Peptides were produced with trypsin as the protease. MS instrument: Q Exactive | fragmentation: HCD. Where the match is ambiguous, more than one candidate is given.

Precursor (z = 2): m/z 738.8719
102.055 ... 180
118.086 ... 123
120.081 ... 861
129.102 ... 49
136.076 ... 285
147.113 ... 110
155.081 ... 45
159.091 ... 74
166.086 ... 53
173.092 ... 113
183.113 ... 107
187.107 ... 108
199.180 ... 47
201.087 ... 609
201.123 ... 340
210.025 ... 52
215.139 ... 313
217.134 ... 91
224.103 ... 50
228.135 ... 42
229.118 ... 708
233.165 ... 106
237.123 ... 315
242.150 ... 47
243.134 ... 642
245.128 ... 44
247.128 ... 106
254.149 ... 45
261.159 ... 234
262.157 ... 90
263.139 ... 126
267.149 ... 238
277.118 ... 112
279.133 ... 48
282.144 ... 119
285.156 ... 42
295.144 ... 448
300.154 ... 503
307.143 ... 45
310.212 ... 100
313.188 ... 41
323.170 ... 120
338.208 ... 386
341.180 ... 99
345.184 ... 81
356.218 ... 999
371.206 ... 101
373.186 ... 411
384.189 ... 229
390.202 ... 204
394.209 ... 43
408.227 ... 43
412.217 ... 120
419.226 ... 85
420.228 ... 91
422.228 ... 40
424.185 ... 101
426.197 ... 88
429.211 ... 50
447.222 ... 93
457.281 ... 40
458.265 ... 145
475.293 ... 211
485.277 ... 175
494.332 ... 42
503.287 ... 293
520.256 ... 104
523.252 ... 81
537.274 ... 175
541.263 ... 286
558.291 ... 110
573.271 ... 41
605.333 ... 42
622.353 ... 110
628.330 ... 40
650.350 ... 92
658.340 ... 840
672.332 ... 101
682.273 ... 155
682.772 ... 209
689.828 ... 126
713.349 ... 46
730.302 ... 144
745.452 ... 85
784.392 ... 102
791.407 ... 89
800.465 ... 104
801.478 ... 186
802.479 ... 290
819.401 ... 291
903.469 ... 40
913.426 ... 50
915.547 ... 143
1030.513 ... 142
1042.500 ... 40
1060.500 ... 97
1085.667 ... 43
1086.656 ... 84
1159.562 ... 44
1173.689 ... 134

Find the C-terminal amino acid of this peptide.
Valine, written V.

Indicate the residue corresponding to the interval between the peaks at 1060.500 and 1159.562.
Gap: 99.062 | Match: valine (V) | Residue mass: 99.068

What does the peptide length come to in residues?
14 residues long.

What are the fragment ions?
118.086: y1+ +V | 247.128: y2+ +E | 658.340: y7+ | 1030.513: y10+ +PFQ | 201.087: b2+ +EA | 300.154: b3+ +V | 447.222: b4+ +F | 819.401: b7+ +PFQ | 1060.500: b10+ +PGS | 1159.562: b11+ +V | 229.118: y2-H2O+ | 282.144: b3-H2O+ | 429.211: b4-H2O+ | 1042.500: b10-H2O+ | 102.055: a1+ | 173.092: a2+ | 419.226: a4+ | 791.407: a7+ | 341.180: int. PGSV | 373.186: int. PFQ | 412.217: int. PGSVA | 520.256: int. FPFQ | 541.263: int. PGSVAE | 120.081: imm. F

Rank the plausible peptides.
{"EAVFPFQPGSVAEV": "99%"}